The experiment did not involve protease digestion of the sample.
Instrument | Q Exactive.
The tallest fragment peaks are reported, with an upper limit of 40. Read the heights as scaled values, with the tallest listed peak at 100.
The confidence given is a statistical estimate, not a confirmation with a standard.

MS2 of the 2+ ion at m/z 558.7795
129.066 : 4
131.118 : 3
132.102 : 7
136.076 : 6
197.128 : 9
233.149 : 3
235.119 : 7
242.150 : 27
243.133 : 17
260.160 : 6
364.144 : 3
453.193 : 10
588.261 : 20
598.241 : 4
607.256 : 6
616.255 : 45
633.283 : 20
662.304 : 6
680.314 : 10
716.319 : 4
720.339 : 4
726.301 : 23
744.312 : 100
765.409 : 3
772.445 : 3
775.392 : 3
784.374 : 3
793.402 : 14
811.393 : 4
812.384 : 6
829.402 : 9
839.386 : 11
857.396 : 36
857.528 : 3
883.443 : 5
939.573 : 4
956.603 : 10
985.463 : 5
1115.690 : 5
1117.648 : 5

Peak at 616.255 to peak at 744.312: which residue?
It works out to 128.057, which fits glutamine (Q) (residue mass 128.059).

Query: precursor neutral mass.
Result 1115.544 Da; calc: (m/z − 1.00728) × 2.

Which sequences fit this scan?
HPM[+15.9949]AYQLQL, 99%

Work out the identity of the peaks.
744.312 (b6) | 616.255 (b5) | 857.396 (b7) | 242.150 (y2-H2O) | 726.301 (b6-H2O) | 588.261 (a5) | 243.133 (y2-NH3) | 793.402 (b7-CH4SO) | 839.386 (b7-H2O) | 680.314 (b6-CH4SO) | 453.193 (b4) | 829.402 (a7) | 235.119 (b2) | 132.102 (y1) | 260.160 (y2) | 136.076 (Imm-Y) | 607.256 (int. PM[+15.9949]AYQ) | 985.463 (b8) | 716.319 (a6) | 598.241 (b5-H2O) | 720.339 (int. PM[+15.9949]AYQL) | 364.144 (b3-H2O)

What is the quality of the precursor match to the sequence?
Computed m/z 558.7790, giving +1.0 ppm error.